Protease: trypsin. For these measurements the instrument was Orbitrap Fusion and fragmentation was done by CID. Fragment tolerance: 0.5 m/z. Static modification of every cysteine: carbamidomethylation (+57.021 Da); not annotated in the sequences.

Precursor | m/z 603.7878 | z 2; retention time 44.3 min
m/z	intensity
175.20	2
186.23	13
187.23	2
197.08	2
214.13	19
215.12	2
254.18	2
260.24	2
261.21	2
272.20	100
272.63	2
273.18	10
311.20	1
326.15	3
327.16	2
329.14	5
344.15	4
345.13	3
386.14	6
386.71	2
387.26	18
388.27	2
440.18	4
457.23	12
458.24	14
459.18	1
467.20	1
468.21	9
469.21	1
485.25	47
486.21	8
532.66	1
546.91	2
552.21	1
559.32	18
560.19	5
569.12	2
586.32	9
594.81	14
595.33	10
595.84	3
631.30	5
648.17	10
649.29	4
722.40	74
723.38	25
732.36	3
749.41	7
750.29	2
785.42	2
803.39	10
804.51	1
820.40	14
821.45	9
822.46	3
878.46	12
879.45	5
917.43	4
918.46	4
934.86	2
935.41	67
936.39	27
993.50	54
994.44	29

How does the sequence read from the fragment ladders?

The precursor has m/z 603.7878 and charge 2+, which gives a neutral mass of 1205.561 Da.

Start at 19.018 (water plus a proton) and follow the y series from the C-terminus:
y1 175.20: +156.18 = R
y2 272.20: +97.00 = P
y3 387.26: +115.06 = D
y4 458.24: +70.98 = A
y5 559.32: +101.08 = T
y6 722.40: +163.08 = Y
y7 821.45: +99.05 = V
y8 878.46: +57.01 = G
y9 993.50: +115.04 = D
Final y -> MH+: 213.07 = a gap (could be G + R, or N + V, in either order)

b ions: N-terminus first, starting mass one proton (1.007):
b2 214.13: +213.12 = a gap (could be G + R, or N + V, in either order)
b3 329.14: +115.01 = D
b4 386.14: +57.00 = G
b5 485.25: +99.11 = V
b7 749.41: +264.16 = a gap (could be T + Y, in either order)
b8 820.40: +70.99 = A
b9 935.41: +115.01 = D
Spacing between the final b ion and MH+ minus water: 253.15 = a gap (could be P + R, in either order)

Result: {213.12}DGVYTADPR, incomplete where a mass is shown.

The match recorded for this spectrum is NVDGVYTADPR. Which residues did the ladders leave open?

NV accounts for the 213.12 gap (calc. 213.111).
Peptide mass: 1205.568 Da (calculated).

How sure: very high, 99%
Ions assigned: {"175.20": "y_1+", "186.23": "a_2+", "197.08": "b_2-NH3+", "214.13": "b_2+", "272.20": "y_2+", "311.20": "b_3-H2O+", "329.14": "b_3+", "386.14": "b_4+", "387.26": "y_3+", "388.27": "y_3+ 13C", "457.23": "a_5+", "458.24": "y_4+", "459.18": "y_4+ 13C", "467.20": "b_5-H2O+", "468.21": "b_5-NH3+", "469.21": "b_5-NH3+ 13C", "485.25": "b_5+", "486.21": "b_5+ 13C", "559.32": "y_5+", "560.19": "y_5+ 13C", "594.81": "precursor-H2O++", "631.30": "b_6-NH3+", "722.40": "y_6+", "723.38": "y_6+ 13C", "732.36": "b_7-NH3+", "749.41": "b_7+", "750.29": "b_7+ 13C", "803.39": "b_8-NH3+ or y_7-H2O+", "820.40": "b_8+", "821.45": "y_7+", "822.46": "y_7+ 13C", "878.46": "y_8+", "879.45": "y_8+ 13C", "917.43": "b_9-H2O+", "918.46": "b_9-NH3+", "935.41": "b_9+", "936.39": "b_9+ 13C", "993.50": "y_9+", "994.44": "y_9+ 13C"}